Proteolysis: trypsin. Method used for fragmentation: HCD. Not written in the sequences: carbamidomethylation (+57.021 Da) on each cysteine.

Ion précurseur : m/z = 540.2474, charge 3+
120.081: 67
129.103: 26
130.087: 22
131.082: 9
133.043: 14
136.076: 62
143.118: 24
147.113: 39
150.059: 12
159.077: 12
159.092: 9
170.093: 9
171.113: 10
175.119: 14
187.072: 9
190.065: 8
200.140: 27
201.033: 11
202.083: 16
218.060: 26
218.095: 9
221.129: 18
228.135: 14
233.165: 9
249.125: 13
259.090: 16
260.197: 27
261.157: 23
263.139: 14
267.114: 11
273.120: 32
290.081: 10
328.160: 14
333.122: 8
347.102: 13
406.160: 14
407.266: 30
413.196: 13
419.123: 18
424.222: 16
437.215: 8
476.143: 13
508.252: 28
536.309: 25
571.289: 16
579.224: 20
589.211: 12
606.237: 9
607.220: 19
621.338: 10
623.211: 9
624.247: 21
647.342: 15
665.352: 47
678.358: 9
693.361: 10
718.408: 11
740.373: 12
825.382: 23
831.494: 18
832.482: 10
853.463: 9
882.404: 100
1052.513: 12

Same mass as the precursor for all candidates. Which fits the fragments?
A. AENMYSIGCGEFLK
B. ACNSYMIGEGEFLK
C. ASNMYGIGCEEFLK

Option C: ASNMYGIGCEEFLK.

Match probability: 0.99
Assignments: 882.40 -> y7; 120.08 -> imm. F; 136.08 -> imm. Y; 665.35 -> y5; 147.11 -> y1; 273.12 -> b3; 407.27 -> y3; 260.20 -> y2; 129.10 -> y1-H2O; 218.06 -> int GC; 536.31 -> y4; 143.12 -> int GI-CO; 825.38 -> y6; 130.09 -> y1-NH3; 624.25 -> b6; 607.22 -> b6-NH3; 419.12 -> int CEE; 202.08 -> int SN; 647.34 -> y5-H2O; 133.04 -> imm. C(cam); 406.16 -> int EEF; 228.14 -> int GIG; 476.14 -> int GCEE; 347.10 -> int GCE; 413.20 -> y6²⁺; 159.08 -> b2; 1052.51 -> y9; 171.11 -> int GI; 290.08 -> int CE; 131.08 -> a2; 606.24 -> b6-H2O; 190.07 -> int GC-CO; 333.12 -> int SNM